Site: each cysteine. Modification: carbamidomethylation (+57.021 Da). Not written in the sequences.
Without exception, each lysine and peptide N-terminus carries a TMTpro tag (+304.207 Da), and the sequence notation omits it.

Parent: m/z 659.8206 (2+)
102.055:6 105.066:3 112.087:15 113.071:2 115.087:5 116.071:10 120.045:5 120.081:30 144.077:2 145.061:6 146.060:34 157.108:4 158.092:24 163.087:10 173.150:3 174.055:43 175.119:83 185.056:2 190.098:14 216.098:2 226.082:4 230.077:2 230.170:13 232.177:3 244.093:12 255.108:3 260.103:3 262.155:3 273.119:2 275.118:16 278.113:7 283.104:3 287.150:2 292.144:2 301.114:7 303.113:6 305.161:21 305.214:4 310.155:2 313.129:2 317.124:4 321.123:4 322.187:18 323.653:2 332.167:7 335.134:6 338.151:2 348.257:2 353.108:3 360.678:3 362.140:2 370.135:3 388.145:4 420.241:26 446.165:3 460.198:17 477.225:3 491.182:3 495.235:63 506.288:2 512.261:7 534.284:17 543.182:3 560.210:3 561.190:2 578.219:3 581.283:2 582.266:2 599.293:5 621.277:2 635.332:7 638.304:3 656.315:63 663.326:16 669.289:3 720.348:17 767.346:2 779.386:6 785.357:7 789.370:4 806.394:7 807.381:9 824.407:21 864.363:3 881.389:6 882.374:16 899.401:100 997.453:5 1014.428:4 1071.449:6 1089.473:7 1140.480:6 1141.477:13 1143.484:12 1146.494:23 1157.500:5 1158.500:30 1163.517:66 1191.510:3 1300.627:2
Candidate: DNEGSW[Trp->Kynurenin]FR, probability 90%
Error: -0.6 ppm
Share of listed intensity explained: 59%
Bonds covered: 7 of 7
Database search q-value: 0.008
From protein: Protein NipSnap homolog 1 (NIPSNAP1, Q9BPW8)
Position in protein: 38-45
Protein's organism: Homo sapiens
Ion assignments:
175.119 → y1
322.187 → y2
512.261 → y3
599.293 → y4
656.315 → y5
785.357 → y6
899.401 → y7
420.241 → b1
534.284 → b2
663.326 → b3
720.348 → b4
807.381 → b5
997.453 → b6
157.108 → y1-H2O
158.092 → y1-NH3
305.161 → y2-NH3
495.235 → y3-NH3
581.283 → y4-H2O
582.266 → y4-NH3
638.304 → y5-H2O
767.346 → y6-H2O
881.389 → y7-H2O
882.374 → y7-NH3
789.370 → b5-H2O
506.288 → a2
635.332 → a3
779.386 → a5
145.061 → int. GS
216.098 → int. NE-CO
226.082 → int. NE-H2O
244.093 → int. NE
260.103 → int. SW[Trp->Kynurenin]-H2O
278.113 → int. SW[Trp->Kynurenin]
283.104 → int. NEG-H2O
301.114 → int. NEG
310.155 → int. W[Trp->Kynurenin]F-CO
317.124 → int. GSW[Trp->Kynurenin]-H2O
335.134 → int. GSW[Trp->Kynurenin]
338.151 → int. W[Trp->Kynurenin]F
388.145 → int. NEGS
102.055 → imm. E
112.087 → imm. R-NH3
120.081 → imm. F
305.214 → intact tag

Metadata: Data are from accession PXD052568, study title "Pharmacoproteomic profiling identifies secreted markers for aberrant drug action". The sample is from Homo sapiens. Experimental condition: strain: HepaRG. Protease: trypsin.